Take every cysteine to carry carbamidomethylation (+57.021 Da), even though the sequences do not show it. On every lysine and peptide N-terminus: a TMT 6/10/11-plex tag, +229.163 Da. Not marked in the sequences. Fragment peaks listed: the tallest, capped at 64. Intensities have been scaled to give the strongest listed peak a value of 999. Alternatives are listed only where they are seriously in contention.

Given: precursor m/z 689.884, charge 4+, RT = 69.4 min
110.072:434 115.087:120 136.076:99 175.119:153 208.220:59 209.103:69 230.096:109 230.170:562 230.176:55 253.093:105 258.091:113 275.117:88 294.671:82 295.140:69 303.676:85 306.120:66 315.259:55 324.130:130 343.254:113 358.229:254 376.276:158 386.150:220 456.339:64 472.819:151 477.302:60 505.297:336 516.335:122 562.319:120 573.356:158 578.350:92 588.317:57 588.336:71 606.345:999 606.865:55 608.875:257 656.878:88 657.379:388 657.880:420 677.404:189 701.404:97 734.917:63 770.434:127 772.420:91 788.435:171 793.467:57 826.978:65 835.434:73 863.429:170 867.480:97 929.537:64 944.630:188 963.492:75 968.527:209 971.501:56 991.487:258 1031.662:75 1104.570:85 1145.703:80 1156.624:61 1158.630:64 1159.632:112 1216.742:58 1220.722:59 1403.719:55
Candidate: QFTPCQLLADHANSPNKK
Estimated probability: 99%
Mods: only the fixed ones | Monoisotopic mass: 2755.5048 Da | Matched intensity: 64% | Bonds covered: 14 of 17 | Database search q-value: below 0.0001 | Protein match: Trifunctional enzyme subunit alpha, mitochondrial (HADHA, P40939) | Measured neutral mass: 2755.507 Da
Peaks accounted for: 606.345 b3+ | 230.170 tag ion | 110.072 H immonium | 505.297 b2+ | 991.487 b6+ | 608.875 y7++ | 358.229 b1+ | 386.150 int PCQ | 677.404 y8++ | 944.630 y4+ | 863.429 b5+ | 376.276 y1+ | 573.356 y6++ | 472.819 y4++ | 324.130 int ADH | 770.434 y10++ | 516.335 y5++ | 258.091 int PC | 230.096 int PC-CO | 253.093 int DH | 578.350 a3+ | 1104.570 b7+ | 1145.703 y6+ | 1031.662 y5+ | 963.492 a6+ | 835.434 a5+ | 588.336 b3-H2O+ | 209.103 int HA | 826.978 y11++ | 734.917 y9++ | 477.302 a2+ | 1216.742 y7+ | 1403.719 b10+
Probably mixed in: EQTLSPTITSGLHNIAR, 3+, precursor 689.72. Ions: 175.119 y1+ | 588.317 b3+ | 701.404 b4+ | 788.435 b5+ | 867.480 y8+ | 968.527 y9+

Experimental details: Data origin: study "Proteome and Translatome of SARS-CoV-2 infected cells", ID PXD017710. In terms of species, the sample is from Homo sapiens. The sample: run type: fraction series; material: cells; fraction: 7. Proteolysis: trypsin. Fragmentation by HCD; spectra measured on Q Exactive HF.